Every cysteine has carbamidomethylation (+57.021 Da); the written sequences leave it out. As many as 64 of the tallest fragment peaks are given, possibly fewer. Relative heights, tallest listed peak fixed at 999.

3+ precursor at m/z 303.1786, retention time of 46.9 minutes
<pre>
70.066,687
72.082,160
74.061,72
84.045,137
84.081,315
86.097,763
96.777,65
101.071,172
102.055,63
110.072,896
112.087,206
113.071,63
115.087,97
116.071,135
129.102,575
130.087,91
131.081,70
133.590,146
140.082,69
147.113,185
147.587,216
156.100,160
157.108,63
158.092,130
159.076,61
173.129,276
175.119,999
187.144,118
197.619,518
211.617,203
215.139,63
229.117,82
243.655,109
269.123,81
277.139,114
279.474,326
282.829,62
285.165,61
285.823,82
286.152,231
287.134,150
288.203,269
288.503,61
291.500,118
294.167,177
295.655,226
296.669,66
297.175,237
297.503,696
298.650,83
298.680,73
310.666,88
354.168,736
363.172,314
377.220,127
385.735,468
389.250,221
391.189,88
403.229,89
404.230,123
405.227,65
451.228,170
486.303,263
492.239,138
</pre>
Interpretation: HRQPTIR [almost certain, 99%]
Modified residues: none
Chemical formula: C38H66N16O10
Calculated mass: 906.5148 Da
Mass error: -0.9 ppm
Intensity explained: 55%
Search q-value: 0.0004
Observed mass: 906.514 Da
Residues whose order the peaks leave open: none
Marked peaks:
y1: 175.119
imm H: 110.072
imm L/I: 86.097
p-17(3+): 297.503
imm P: 70.066
y6(2+): 385.735
y2: 288.203
y4: 486.303
p-18(3+): 297.175
y3: 389.250
b2(2+): 147.587
imm R-17: 112.087
b3(2+): 211.617
b2: 294.167
imm Q: 101.071
imm Q-17: 84.045
y1-17: 158.092
y6-17(2+): 377.220
internal TI-28: 187.144
b2-17: 277.139
y4(2+): 243.655
b5(2+): 310.666
y5-18(2+): 298.680
imm T: 74.061
internal TI: 215.139
y1-18: 157.108
internal RQ: 285.165

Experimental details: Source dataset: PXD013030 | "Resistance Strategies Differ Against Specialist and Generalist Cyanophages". Conditions of this sample: organism: Synechococcus; treatment: cyanophage infection. Protein cleavage by trypsin. The fragmentation method was HCD, and the measurements were made on Q Exactive.